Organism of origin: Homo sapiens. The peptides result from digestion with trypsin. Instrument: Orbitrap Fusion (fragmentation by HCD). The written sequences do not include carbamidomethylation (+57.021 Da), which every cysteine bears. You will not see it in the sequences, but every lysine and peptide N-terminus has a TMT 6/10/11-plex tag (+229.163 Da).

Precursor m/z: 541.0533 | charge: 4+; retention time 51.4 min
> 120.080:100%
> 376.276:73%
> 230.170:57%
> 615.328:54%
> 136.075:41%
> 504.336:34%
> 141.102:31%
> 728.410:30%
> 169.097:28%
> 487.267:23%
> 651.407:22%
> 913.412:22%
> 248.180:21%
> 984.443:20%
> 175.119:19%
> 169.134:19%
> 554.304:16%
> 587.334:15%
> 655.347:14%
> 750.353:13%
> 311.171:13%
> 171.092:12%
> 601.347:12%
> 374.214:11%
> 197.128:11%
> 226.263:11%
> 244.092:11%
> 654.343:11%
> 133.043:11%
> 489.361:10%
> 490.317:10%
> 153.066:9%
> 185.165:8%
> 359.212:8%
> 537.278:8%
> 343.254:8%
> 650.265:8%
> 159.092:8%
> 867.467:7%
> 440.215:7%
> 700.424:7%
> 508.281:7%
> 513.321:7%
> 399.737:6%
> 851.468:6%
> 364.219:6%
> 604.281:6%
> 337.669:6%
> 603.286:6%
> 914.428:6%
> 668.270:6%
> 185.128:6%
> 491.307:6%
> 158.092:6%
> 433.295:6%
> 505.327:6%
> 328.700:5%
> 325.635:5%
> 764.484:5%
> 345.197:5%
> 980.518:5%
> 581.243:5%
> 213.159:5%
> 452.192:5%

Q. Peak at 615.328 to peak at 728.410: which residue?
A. The gap is 113.082, which matches leucine or isoleucine (L/I), residue mass 113.084.

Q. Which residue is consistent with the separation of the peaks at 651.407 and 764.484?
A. The two peaks differ by 113.077; this matches leucine or isoleucine (L/I), residue mass 113.084.

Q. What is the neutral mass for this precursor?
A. Taking the proton mass 1.00728 off the m/z and then multiplying by 4 gives 2160.184 Da.

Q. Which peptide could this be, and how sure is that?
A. EQQLPVNEETLFQK, 0.99

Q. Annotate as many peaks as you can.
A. Imm-F (120.080) | y1 (376.276) | whole tag (230.170) | b3 (615.328) | y2 (504.336) | b4 (728.410) | b2 (487.267) | y3 (651.407) | a3 (587.334) | internal-PVN (311.171) | b1 (359.212) | internal-PVNE (440.215) | y4 (764.484)

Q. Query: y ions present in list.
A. y1, y2, y3 and y4.

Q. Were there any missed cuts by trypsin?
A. None were missed.

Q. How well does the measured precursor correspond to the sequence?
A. The computed m/z is 541.0531; the error is therefore +0.4 ppm.